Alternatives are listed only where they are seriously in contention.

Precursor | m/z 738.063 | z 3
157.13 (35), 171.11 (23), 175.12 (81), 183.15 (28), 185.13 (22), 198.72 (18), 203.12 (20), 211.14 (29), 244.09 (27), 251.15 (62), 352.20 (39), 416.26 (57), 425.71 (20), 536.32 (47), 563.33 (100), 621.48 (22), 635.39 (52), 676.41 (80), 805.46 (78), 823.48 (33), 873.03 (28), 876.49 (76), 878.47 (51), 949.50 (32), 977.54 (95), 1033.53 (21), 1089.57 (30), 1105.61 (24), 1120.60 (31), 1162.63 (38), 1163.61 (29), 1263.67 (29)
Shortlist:
- LHTIAVQDATGQTAELFGALR [0.99]
Mods: none | Bonds covered: 15 of 20 | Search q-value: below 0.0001 | Species: Cupriavidus metallidurans
Assignments:
  157.13 internal IA-CO
  175.12 y_1
  185.13 internal IA
  244.09 internal QD
  251.15 b_2
  352.20 b_3
  416.26 y_4
  536.32 b_5
  563.33 y_5
  635.39 b_6
  676.41 y_6
  805.46 y_7
  876.49 y_8
  878.47 b_8
  949.50 b_9
  977.54 y_9
  1033.53 b_10-NH3
  1089.57 b_11-H2O
  1105.61 y_10
  1162.63 y_11
  1263.67 y_12

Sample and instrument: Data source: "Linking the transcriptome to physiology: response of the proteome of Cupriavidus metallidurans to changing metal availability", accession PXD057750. The sample material stems from Cupriavidus metallidurans CH34. The sample: medium: Tris-buffered mineral salt medium with sodium gluconate. The protease here was trypsin. Instrument = Orbitrap Exploris 480; fragmentation = HCD.